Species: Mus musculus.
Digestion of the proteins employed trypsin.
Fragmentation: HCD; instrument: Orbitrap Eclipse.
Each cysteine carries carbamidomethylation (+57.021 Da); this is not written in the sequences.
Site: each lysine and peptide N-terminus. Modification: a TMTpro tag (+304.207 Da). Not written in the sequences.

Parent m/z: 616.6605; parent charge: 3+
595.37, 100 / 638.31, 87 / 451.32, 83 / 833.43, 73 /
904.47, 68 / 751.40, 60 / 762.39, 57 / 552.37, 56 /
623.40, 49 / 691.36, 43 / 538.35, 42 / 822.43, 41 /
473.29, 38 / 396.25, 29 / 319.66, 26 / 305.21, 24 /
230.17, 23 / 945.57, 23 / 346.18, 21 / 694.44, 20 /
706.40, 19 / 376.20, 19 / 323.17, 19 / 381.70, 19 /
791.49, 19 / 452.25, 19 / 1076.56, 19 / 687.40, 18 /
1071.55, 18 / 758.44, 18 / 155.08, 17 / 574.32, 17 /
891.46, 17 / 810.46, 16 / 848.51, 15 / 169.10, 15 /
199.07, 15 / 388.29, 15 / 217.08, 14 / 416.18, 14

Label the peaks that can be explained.
305.21 whole tag; 451.32 y1+; 452.25 b1+; 538.35 y2+; 574.32 b3-CH4SO+; 595.37 y3+; 638.31 b3+; 687.40 b4-CH4SO+; 706.40 y4-NH3+; 751.40 b4+; 758.44 b5-CH4SO+; 810.46 y5+; 822.43 b5+; 891.46 b6-H2O+

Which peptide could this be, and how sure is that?
M[Oxidation]GELASESQGSK
Reliability: high, 99%
Next best: none

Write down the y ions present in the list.
y1, y2, y3 and y5.

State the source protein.
BAR/IMD domain-containing adapter protein 2 (Baiap2, Q8BKX1), residues 59 to 70.

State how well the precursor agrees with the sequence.
Error +0.3 ppm vs. calculated m/z 616.6603.